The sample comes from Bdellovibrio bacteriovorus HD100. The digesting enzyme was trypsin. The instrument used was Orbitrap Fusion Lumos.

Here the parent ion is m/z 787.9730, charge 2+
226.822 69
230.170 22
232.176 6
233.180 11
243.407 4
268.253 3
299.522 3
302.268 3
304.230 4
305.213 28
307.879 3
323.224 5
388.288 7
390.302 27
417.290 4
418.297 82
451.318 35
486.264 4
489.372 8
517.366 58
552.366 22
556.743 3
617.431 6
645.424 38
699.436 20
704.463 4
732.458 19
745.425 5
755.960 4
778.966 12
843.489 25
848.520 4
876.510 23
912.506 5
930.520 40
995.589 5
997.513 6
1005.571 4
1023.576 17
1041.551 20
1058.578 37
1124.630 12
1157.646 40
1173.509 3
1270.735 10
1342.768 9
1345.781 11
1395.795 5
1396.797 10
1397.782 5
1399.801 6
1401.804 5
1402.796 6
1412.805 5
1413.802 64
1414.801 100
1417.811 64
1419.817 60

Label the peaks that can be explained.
{"451.32": "y1", "552.37": "y2", "699.44": "y3", "843.49": "y5", "930.52": "y6", "1058.58": "y7", "1157.65": "y8", "418.30": "b1", "517.37": "b2", "645.42": "b3", "732.46": "b4", "876.51": "b6", "1023.58": "b7", "1124.63": "b8", "912.51": "y6-18", "1041.55": "y7-17", "1005.57": "b7-18", "390.30": "a1", "489.37": "a2", "617.43": "a3", "704.46": "a4", "848.52": "a6", "995.59": "a7", "778.97": "prec-18^2", "305.21": "cleaved tag"}

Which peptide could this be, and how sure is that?
[+304.2071]-LVQSGSFTK[+304.2071], 99%

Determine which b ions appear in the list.
b1, b2, b3, b4, b6, b7 and b8.

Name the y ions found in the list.
y1, y2, y3, y5, y6, y7 and y8.